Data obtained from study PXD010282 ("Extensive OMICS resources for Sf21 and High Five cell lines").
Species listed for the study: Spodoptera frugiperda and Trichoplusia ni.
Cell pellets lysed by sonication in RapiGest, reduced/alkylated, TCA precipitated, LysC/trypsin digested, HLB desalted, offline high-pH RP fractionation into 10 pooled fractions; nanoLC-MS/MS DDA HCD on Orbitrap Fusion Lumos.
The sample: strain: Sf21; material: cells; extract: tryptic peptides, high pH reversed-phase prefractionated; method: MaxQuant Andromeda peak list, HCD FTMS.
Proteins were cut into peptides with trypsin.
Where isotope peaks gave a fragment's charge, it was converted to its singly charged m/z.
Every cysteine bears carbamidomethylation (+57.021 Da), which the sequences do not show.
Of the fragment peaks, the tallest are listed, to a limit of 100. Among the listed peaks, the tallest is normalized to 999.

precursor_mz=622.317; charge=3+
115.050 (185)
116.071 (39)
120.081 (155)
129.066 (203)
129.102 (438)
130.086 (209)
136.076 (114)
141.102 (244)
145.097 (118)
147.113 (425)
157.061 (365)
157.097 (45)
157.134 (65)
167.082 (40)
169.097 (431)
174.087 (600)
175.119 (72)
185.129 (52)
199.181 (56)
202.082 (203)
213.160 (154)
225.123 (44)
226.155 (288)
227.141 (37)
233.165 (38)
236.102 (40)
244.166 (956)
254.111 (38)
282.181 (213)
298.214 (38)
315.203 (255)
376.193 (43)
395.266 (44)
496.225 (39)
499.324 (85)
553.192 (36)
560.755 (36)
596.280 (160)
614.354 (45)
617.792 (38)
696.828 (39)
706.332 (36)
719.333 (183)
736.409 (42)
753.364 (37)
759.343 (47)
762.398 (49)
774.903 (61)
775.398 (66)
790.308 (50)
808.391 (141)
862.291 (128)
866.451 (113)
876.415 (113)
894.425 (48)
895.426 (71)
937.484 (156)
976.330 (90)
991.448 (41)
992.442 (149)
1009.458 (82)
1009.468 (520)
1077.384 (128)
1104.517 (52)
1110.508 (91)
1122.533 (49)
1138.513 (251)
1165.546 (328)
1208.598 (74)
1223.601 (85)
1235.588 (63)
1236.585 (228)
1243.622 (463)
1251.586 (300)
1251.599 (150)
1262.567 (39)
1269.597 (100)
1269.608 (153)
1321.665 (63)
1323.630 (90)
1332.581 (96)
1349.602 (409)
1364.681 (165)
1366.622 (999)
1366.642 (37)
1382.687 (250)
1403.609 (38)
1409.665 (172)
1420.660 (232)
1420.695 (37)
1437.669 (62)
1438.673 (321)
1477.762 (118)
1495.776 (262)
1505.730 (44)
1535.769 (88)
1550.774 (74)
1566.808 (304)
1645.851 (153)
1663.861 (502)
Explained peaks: y1 +K 147.11; y2 +P 244.17; y3 +A 315.20; y5 +AI 499.32; y6 +D 614.35; y8 +E[Cation:Ca]L 894.43; y9 +D 1009.46; y10 +I 1122.53; y11 +F 1269.61; y12 +I 1382.69; y13 +I 1495.78; y14 +A 1566.81; y15 +P 1663.86; b2 +NS 202.08; b10 1138.51; b11 +L 1251.60; b12 +D 1366.62; b13 +A 1437.67; y1-18 129.10; y1-17 130.09; y2-18 226.16; y2-17 227.14; y8-18 876.42; y9-18 991.45; y9-18^2 496.23; y10-18 1104.52; y12-18 1364.68; y13-18 1477.76; y14-18^2 774.90; y14-17^2 775.40; y15-18 1645.85; b12-17 1349.60; a2 174.09; a10 1110.51; a11 1223.60; a13 1409.67; internal PA-28 141.10; internal AI-28 157.13; internal PA 169.10; internal AI 185.13; internal PAI 282.18; internal AII 298.21; internal PAII 395.27; imm. F 120.08
Suggested sequence: NSPAIIFIDELDAIAPK, carrying a calcium ion in place of two protons (+37.947 Da) at an undetermined site
Reliability: 0.90
Alternatives: none found
Measured neutral mass: 1863.929 Da